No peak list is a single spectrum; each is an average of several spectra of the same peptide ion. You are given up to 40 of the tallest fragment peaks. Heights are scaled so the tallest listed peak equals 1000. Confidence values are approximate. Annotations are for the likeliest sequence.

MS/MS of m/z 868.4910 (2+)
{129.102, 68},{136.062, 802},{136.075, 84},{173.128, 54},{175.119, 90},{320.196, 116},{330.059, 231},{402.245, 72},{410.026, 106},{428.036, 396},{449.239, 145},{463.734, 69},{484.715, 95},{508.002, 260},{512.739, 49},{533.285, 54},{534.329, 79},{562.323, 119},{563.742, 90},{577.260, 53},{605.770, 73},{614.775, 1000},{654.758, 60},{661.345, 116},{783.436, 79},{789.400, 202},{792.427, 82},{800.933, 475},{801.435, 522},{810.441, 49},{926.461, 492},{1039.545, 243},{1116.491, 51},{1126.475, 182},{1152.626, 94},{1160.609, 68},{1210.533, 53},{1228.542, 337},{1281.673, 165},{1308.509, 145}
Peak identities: 175.12 y1 +R | 402.25 y4 +GGL | 533.29 y5 +M | 661.35 y6 +Q | 789.40 y7 +Q | 926.46 y8 +H | 463.73 y8^2 | 1039.55 y9 +I | 1152.63 y10 +I | 1281.67 y11 +E
Assignment: GRLKEIIHQQMGGLR
Confidence in the match: almost certain
Mods: none | Share of listed intensity explained: 21% | Protein match: Inosine-5'-monophosphate dehydrogenase (guaB, P0ADG7) | Organism: Escherichia coli

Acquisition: The sample comes from Escherichia coli. Method used for fragmentation: HCD.